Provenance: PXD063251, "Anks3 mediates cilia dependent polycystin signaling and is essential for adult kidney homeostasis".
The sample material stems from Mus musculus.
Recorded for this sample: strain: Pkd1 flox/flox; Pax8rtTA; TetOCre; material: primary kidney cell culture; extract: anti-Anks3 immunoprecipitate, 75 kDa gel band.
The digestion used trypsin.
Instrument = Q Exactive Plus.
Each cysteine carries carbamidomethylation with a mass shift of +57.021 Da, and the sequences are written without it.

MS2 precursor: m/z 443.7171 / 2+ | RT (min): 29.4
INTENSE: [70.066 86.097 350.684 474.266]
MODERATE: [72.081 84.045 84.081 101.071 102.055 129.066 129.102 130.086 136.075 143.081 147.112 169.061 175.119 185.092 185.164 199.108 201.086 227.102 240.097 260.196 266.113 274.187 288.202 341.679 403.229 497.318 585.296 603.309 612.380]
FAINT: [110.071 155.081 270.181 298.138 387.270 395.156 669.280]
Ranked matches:
1. EGPEAEVR, 99%
Chemical formula: C36H59N11O15; Precursor mass error: +0.5 ppm; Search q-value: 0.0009; From protein: Twinkle mtDNA helicase (Twnk, Q8CIW5)
Marked peaks: imm(P) (70.066) | y4 (474.266) | y6²⁺ (350.684) | y2 (274.187) | y1 (175.119) | a1 (102.055) | imm(E-H2O) (84.045) | y5 (603.309) | int(PE) (227.102) | y6-H2O²⁺ (341.679) | y5-H2O (585.296) | y3 (403.229) | imm(V) (72.081) | int(EA) (201.086) | b3-H2O (266.113) | int(PE-CO) (199.108) | b2-H2O (169.061) | int(PEA) (298.138) | int(GP) (155.081) | b4-H2O (395.156)